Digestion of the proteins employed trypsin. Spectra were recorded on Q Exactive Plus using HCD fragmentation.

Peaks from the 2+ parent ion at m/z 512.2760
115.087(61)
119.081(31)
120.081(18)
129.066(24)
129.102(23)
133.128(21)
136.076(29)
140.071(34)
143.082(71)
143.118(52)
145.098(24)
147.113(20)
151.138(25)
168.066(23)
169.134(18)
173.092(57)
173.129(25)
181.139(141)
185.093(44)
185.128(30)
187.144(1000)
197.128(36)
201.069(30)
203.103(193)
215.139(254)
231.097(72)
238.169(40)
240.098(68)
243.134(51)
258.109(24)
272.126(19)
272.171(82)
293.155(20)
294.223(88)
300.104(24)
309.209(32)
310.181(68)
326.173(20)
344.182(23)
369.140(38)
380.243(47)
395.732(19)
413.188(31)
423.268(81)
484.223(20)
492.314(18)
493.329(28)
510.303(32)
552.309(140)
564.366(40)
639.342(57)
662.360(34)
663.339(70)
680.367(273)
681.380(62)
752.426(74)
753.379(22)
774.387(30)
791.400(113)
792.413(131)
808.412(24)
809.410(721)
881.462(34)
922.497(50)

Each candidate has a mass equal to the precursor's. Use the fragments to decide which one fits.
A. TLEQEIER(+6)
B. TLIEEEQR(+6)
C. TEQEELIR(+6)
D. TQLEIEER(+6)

A, TLEQEIER(+6).

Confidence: 99%
Annotated peaks: 181.14 [y1] | 310.18 [y2] | 423.27 [y3] | 552.31 [y4] | 680.37 [y5] | 809.41 [y6] | 922.50 [y7] | 215.14 [b2] | 344.18 [b3] | 293.16 [y2-NH3] | 662.36 [y5-H2O] | 663.34 [y5-NH3] | 791.40 [y6-H2O] | 197.13 [b2-H2O] | 326.17 [b3-H2O] | 187.14 [a2] | 240.10 [EQ-H2O internal] | 243.13 [LE internal] | 258.11 [EQ internal]